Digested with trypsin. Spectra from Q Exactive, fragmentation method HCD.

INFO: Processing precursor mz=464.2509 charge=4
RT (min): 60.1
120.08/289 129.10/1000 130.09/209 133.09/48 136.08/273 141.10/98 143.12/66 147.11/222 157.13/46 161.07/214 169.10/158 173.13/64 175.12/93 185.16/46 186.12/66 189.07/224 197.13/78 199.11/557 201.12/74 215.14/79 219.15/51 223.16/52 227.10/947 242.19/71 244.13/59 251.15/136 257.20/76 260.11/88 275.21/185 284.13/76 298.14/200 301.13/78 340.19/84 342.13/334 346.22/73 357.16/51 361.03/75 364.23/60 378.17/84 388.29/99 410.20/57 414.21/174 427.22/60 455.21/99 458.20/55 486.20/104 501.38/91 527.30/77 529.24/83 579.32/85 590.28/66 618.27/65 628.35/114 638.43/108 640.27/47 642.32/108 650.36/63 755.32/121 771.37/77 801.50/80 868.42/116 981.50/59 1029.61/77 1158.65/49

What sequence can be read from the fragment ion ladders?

Converting the precursor at m/z 464.2509 (4+) to neutral mass gives 1852.974 Da.

y series, read from the C-terminus, beginning at water plus a proton (19.018):
y1 147.11: +128.09 = K
y2 275.21: +128.10 = K
y3 388.29: +113.08 = L/I
y4 501.38: +113.09 = L/I
y5 638.43: +137.05 = H
y6 801.50: +163.07 = Y
y8 1029.61: +228.11 = a gap that could be D + L/I, or E + V, or M + P
y9 1158.65: +129.04 = E
The last y ion falls 695.33 short of MH+, which corresponds to an unresolved gap

b fragments, read from the N-terminus, starting with one proton (1.007):
b2 189.07: +188.06 = a gap that could be G + M, or S + T
b3 260.11: +71.04 = A
b4 357.16: +97.05 = P
b5 486.20: +129.04 = E

Given the precursor mass, the b ion at 486.20 and the y ion at 1158.65 break bonds that are 210.14 apart: a gap that could be L/I + P

These steps get as far as [188.06 Da]APE[210.14 Da]E[228.11 Da]YHLLKK, leaving the gaps open. L is written for L/I.

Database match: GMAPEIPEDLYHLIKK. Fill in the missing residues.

The gap of 188.06 is GM, calculated 188.062.
The gap of 210.14 is IP, calculated 210.137.
The gap of 228.11 is DL, calculated 228.111.
The peptide's calculated mass is 1852.976 Da.

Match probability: 0.99
Matched peaks: 129.10 [y1-H2O] | 130.09 [y1-NH3] | 136.08 [imm. Y] | 147.11 [y1] | 161.07 [a2] | 189.07 [b2] | 257.20 [y2-H2O] | 260.11 [b3] | 275.21 [y2] | 298.14 [internal APE] | 340.19 [internal PEI] | 342.13 [internal PED] | 357.16 [b4] | 364.23 [internal HLI] | 388.29 [y3] | 414.21 [internal LYH] | 455.21 [internal IPED] | 458.20 [a5] | 486.20 [b5] | 501.38 [y4] | 527.30 [internal LYHL] | 529.24 [internal DLYH] | 618.27 [internal PEDLY] | 628.35 [y10++] | 638.43 [y5] | 801.50 [y6] | 1029.61 [y8] | 1158.65 [y9]